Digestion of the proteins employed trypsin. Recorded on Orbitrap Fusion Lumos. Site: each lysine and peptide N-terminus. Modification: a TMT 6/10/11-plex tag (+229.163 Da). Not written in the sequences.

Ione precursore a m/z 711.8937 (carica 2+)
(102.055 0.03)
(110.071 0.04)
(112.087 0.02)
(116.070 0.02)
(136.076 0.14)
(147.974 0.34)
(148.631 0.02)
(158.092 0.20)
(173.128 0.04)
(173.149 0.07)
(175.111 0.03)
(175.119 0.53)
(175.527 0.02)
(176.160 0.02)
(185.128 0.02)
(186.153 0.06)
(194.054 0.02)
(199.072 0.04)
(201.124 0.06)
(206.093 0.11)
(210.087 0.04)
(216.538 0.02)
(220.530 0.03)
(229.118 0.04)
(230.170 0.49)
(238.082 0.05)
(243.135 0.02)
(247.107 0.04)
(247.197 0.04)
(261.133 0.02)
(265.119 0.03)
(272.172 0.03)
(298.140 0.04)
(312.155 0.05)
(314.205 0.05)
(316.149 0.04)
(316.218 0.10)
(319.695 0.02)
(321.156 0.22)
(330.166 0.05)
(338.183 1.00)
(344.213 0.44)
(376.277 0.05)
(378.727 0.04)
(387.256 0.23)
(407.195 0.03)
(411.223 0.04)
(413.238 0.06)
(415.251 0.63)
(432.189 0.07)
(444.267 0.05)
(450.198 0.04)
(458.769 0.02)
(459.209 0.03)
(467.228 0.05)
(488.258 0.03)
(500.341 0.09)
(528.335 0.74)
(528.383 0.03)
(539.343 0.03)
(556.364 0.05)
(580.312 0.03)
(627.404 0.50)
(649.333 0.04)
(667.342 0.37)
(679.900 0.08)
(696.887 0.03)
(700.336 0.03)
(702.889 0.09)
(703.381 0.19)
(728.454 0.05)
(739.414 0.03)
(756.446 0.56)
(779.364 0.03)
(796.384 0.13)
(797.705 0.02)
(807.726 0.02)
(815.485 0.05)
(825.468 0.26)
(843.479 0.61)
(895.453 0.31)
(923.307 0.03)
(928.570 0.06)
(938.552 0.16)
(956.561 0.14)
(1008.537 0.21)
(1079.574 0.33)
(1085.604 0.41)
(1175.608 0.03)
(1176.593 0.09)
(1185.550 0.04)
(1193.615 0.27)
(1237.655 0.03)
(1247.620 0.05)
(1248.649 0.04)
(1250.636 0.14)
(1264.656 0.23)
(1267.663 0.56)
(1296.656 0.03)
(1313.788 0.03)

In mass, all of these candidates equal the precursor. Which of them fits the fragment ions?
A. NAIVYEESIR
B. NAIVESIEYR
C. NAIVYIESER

Result: B, NAIVESIEYR. Per candidate, the matched b and y ions number 10 for A, 17 for B and 10 for C.

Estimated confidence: 0.99
Labelled peaks: y_2 at 338.183; b_3 at 528.335; b_2 at 415.251; b_6 at 843.479; b_5 at 756.446; y_1 at 175.119; b_4 at 627.404; tag ion at 230.170; b_1 at 344.213; b_8 at 1085.604; y_5 at 667.342; y_9 at 1079.574; y_7 at 895.453; b_6-H2O at 825.468; a_2 at 387.256; y_2-NH3 at 321.156; y_8 at 1008.537; y_1-NH3 at 158.092; p-NH3++ at 703.381; b_7-H2O at 938.552; imm. Y at 136.076; b_7 at 956.561; y_6 at 796.384; a_1 at 316.218; a_3 at 500.341; p-H2O++ at 702.889; internal AIVE at 413.238; a_7 at 928.570; internal SI at 201.124; a_5 at 728.454; internal ESI at 330.166; y_3 at 467.228; internal ESI-H2O at 312.155; a_6 at 815.485; internal VE at 229.118; internal SI-CO at 173.128; internal VES-H2O at 298.140; y_5-H2O at 649.333; internal VES at 316.149; y_3-NH3 at 450.198; internal ESIE at 459.209; y_4 at 580.312; b_5-NH3 at 739.414; y_6-NH3 at 779.364; imm. E at 102.055; internal AI at 185.128; imm. R-NH3 at 112.087; internal IE at 243.135